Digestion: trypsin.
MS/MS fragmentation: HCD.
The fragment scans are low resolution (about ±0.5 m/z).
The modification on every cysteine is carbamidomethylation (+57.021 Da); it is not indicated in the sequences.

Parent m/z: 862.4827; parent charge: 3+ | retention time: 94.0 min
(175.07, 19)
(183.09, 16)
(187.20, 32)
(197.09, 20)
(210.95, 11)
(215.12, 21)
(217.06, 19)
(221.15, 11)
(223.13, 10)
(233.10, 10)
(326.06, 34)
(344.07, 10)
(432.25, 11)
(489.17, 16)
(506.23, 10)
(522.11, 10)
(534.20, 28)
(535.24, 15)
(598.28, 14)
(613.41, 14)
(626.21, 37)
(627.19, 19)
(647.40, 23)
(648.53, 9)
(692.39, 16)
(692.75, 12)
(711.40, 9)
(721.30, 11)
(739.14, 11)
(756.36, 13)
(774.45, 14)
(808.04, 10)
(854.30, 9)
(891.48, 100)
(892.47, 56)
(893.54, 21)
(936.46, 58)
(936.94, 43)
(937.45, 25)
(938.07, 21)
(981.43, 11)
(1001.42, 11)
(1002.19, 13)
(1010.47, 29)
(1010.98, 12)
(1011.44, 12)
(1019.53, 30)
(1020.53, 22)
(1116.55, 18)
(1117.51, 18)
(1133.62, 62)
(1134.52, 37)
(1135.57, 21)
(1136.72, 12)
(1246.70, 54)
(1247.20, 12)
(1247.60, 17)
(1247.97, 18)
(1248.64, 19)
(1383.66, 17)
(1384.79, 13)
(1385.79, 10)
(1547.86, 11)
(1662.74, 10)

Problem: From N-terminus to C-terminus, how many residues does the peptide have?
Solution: 21 residues long.

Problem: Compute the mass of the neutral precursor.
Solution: Using (m/z − 1.00728) × 3, the mass is 2584.426 Da.

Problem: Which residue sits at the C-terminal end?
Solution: That is arginine (R).

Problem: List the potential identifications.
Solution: PVRLTFPLDYHLNQPFLFVLR
Match confidence: 99%

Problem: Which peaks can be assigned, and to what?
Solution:
m/z 175.07: y1
m/z 197.09: b2
m/z 534.20: y4
m/z 598.28: b15 3+
m/z 647.40: y5
m/z 648.53: y5 isotope
m/z 692.39: y11 2+
m/z 891.48: y7
m/z 892.47: y7 isotope
m/z 936.46: y15 2+
m/z 1010.47: y16 2+
m/z 1019.53: y8
m/z 1020.53: y8 isotope
m/z 1116.55: y9-NH3
m/z 1133.62: y9
m/z 1134.52: y9 isotope
m/z 1246.70: y10
m/z 1383.66: y11
m/z 1384.79: y11 isotope